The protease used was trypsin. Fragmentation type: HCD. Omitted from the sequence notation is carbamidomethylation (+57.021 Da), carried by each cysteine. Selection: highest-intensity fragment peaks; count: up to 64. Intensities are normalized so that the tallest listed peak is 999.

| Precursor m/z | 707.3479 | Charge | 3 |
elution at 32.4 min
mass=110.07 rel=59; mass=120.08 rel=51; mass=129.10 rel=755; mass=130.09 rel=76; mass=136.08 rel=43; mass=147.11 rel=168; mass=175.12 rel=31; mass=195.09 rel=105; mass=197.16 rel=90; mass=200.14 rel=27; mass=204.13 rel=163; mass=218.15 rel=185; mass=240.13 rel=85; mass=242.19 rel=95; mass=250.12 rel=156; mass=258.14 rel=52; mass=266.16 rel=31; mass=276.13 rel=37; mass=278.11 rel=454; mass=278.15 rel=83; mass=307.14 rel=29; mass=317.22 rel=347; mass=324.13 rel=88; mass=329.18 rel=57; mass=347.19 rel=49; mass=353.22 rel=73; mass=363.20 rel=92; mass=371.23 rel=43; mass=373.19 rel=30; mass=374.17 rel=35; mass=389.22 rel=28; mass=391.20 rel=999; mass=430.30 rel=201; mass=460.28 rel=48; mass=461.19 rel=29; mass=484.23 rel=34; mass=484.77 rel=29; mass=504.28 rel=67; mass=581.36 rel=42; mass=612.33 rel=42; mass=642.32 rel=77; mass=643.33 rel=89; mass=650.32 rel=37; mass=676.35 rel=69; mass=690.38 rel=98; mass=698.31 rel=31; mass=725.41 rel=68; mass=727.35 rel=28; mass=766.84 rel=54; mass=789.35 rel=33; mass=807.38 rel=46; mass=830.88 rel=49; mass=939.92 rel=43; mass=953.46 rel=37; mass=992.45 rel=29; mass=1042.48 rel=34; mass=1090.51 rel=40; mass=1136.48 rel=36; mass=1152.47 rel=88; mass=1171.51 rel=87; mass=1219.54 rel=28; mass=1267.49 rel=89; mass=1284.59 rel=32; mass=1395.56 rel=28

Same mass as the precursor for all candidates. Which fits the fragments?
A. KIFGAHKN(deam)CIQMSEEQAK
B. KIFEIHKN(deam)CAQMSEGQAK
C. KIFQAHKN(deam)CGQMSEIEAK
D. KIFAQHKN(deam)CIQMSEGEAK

The answer is C.

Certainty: 90%
Could also be: KIFQAHKNCGQ(deam)MSEIEAK, 5%
Annotation, taking the likeliest candidate:
  129.10 y1-H2O
  218.15 y2
  147.11 y1
  242.19 b2
  130.09 y1-NH3
  676.35 y6
  725.41 b6
  110.07 immonium H
  329.18 y3-H2O
  766.84 y13++
  120.08 immonium F
  830.88 b14++
  347.19 y3
  460.28 y4
  807.38 y7
  939.92 y16++
  698.31 y12++
  484.77 b8++
  200.14 y2-H2O